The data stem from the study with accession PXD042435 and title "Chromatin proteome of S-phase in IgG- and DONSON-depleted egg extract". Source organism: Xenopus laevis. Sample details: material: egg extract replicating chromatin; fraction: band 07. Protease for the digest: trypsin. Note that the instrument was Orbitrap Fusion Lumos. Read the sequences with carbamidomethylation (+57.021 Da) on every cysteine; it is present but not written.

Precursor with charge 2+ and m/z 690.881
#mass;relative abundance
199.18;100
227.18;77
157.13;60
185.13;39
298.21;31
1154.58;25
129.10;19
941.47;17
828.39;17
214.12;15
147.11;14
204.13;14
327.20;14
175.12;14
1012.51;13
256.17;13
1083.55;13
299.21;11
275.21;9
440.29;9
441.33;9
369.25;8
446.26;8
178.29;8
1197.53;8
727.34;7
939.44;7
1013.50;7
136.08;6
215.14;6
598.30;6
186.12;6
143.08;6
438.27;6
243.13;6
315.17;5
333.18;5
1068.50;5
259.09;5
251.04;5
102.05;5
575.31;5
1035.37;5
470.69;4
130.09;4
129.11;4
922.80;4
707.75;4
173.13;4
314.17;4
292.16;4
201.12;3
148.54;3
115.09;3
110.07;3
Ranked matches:
* ILAAALTECYKK	99%
Modifications: only the fixed ones | Backbone bonds with an ion: 10 of 11 | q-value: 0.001 | Source protein: Ran GTPase-activating protein 1 (rangap1.L, Q7ZY43) | Protein positions: 161-172
Assignments: imm. E (102.05); AA-CO internal (115.09); y1-H2O (129.10); y1-NH3 (130.09); imm. Y (136.08); AA internal (143.08); y1 (147.11); LA-CO internal (157.13); LA internal (185.13); a2 (199.18); AAA internal (214.12); LT internal (215.14); b2 (227.18); LAA internal (256.17); y2 (275.21); YK internal (292.16); b3 (298.21); LAAA internal (327.20); b4 (369.25); y3 (438.27); b5 (440.29); y4 (598.30); y5 (727.34); y6 (828.39); y7 (941.47); y8 (1012.51); y9 (1083.55); y10 (1154.58)